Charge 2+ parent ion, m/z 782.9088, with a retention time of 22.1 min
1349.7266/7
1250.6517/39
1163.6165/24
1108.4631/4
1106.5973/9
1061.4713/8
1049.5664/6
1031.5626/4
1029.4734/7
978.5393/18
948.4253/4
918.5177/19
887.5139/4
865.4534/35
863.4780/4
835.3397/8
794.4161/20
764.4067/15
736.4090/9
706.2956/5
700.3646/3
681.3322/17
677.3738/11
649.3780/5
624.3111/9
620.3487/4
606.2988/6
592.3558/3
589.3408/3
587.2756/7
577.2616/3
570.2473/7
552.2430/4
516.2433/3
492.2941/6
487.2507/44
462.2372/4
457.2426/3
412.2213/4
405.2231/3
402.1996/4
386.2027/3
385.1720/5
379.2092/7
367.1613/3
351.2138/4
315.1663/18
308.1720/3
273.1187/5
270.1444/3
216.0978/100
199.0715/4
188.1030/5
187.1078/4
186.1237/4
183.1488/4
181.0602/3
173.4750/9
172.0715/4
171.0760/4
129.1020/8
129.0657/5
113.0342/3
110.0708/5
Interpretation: TNVSGGAIALGHPLGGSG
Confidence: near certain, 99%
PTMs: none
Molecular formula: C66H109N21O23
Calculated monoisotopic mass: 1563.8005 Da
Explained intensity: 70%
Backbone bonds with an ion: 11 of 17
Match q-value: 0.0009
From protein: 3-ketoacyl-CoA thiolase, mitochondrial (Acaa2, Q8BWT1)
Species: Mus musculus
Termini: one end was not made by the enzyme
Residues whose order the peaks leave open: T1-N2, P13-G18
Peak annotations: 110.0708 (imm. H); 129.0657 (int. GA); 187.1078 (int. VS); 188.1030 (a2); 199.0715 (b2-NH3); 216.0978 (b2); 273.1187 (int. SGGA); 308.1720 (int. LGH); 315.1663 (b3); 379.2092 (int. ALGH); 385.1720 (b4-NH3); 402.1996 (b4); 405.2231 (int. LGHP); 412.2213 (int. PLGGS); 487.2507 (y6); 516.2433 (b6); 570.2473 (b7-NH3); 587.2756 (b7); 606.2988 (y7-H2O); 624.3111 (y7); 681.3322 (y8); 700.3646 (b8); 794.4161 (y9); 865.4534 (y10); 978.5393 (y11); 1031.5626 (y12-H2O); 1049.5664 (y12); 1106.5973 (y13); 1163.6165 (y14); 1250.6517 (y15); 1349.7266 (y16)

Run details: The biological source of the sample is Mus musculus. The sample: material: liver tissue; health: hepatocellular carcinoma. The protease here was trypsin. Instrument: Orbitrap Fusion (fragmentation by HCD).